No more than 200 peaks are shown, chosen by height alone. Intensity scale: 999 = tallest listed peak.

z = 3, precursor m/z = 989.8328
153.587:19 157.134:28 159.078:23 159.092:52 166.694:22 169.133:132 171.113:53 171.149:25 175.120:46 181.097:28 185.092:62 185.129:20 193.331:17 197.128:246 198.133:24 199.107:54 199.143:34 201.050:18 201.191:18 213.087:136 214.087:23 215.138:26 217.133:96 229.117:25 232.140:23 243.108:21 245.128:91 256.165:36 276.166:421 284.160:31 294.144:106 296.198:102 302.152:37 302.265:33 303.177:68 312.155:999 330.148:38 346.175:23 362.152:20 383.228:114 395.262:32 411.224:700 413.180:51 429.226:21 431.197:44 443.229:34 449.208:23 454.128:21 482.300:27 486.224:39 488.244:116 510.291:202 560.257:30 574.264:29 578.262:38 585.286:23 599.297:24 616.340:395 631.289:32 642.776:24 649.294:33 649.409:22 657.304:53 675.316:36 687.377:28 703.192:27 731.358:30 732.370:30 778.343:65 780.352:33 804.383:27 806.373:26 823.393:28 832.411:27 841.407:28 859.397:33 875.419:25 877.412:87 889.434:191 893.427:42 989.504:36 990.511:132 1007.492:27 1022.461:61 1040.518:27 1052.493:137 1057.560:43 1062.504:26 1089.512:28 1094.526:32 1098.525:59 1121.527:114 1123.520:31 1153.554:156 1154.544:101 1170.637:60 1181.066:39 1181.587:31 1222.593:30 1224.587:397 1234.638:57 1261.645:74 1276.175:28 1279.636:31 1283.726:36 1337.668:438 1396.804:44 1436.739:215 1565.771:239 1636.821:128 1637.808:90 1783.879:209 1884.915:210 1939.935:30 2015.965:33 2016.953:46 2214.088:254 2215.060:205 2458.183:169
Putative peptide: DPVVVPFPTMTFAEVLATYGTDKPDTR
Conf.: 99%
Chemical formula: C135H207N31O42S | Calculated monoisotopic mass: 2966.4736 Da | Mass error: +1.0 ppm | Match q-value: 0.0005 | Source protein: Aspartate--tRNA ligase, mitochondrial (DARS2, Q6PI48) | Protein positions: 310-336 | Protein's organism: Homo sapiens | Order taken from the database: D1-P2, P8-T9, P24-D25
Explained peaks: b3 312.16, b4 411.22, y12 1337.67, y2 276.17, y11 1224.59, y5 616.34, y20 2214.09, internal-PV 197.13, y14 1565.77, y13 1436.74, y17 1884.92, y16 1783.88, b5 510.29, y8 889.43, y22 2458.18, y10 1153.55, y9 1052.49, b2 213.09, internal-PV-CO 169.13, y15 1636.82, y4 488.24, a4 383.23, b3-H2O 294.14, internal-PVV 296.20, internal-PF-CO 217.13, internal-PF 245.13, a2 185.09, y20-H2O(2+) 1098.53, internal-PT 199.11, internal-PT-CO 171.11, y18 iso1 2016.95, y1 175.12, internal-PTMT 431.20, y21(2+) 1181.07, internal-PTMTF 578.26, internal-PTM 330.15, internal-PFPTMT 675.32, internal-PFPT 443.23, internal-VV 199.14, y18 2015.97, internal-PVVV 395.26, a3 284.16, y6 731.36, internal-PFPTM 574.26, internal-LA-CO 157.13, internal-PT-H2O 181.10, a5 482.30, y7 832.41, internal-EV 229.12, internal-VV-CO 171.15, internal-PV iso1 198.13, internal-FPT 346.18, internal-GT 159.08, internal-LA 185.13

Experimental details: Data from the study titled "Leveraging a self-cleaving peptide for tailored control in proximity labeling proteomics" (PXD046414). Organism(s): Homo sapiens. The sample: material: cells; extract: streptavidin pull-down of biotinylated proteins. Protease used: trypsin. Mass spectrometer: Q Exactive HF. Note that fragments of known charge are reported as if singly charged.